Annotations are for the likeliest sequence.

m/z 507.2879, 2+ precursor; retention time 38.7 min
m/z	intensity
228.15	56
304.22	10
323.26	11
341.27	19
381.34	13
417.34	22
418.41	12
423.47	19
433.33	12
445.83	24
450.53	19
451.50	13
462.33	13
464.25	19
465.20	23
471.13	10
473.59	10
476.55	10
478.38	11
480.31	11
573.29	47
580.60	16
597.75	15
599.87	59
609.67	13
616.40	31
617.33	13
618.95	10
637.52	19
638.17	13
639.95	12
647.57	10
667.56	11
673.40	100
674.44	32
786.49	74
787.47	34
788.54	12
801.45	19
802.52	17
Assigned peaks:
304.22 y2 +ER
417.34 y3 +L
616.40 y5 +QA
673.40 y6 +G
786.49 y7 +L
228.15 b2 +LN
341.27 b3 +L
323.26 b3-H2O
381.34 b4-NH3
617.33 y5 M+1
674.44 y6 M+1
787.47 y7 M+1
Rank 1: LNLGQALER 0.99
Elemental formula: C43H76N14O14
Monoisotopic mass: 1012.5665 Da
Precursor mass error: -5.2 ppm
Backbone bonds with an ion: 5 of 8
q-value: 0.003
Taxon: Homo sapiens
Observed mass: 1012.561 Da
Residues the ladder does not order: L1-N2, Q5-A6, E8-R9

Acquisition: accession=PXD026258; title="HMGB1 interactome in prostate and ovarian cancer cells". The biological source of the sample is Homo sapiens. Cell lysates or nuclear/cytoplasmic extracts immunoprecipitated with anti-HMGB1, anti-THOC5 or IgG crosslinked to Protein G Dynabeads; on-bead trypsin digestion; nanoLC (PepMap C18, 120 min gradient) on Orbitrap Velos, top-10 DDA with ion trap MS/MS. The sample: strain: PC-3; material: cancer cells; treatment: anti-THOC5 immunoprecipitation. Enzymatic digestion was performed using trypsin. Which instrument and fragmentation? LTQ Orbitrap Velos and CID. Fragment m/z values are accurate only to about 0.5.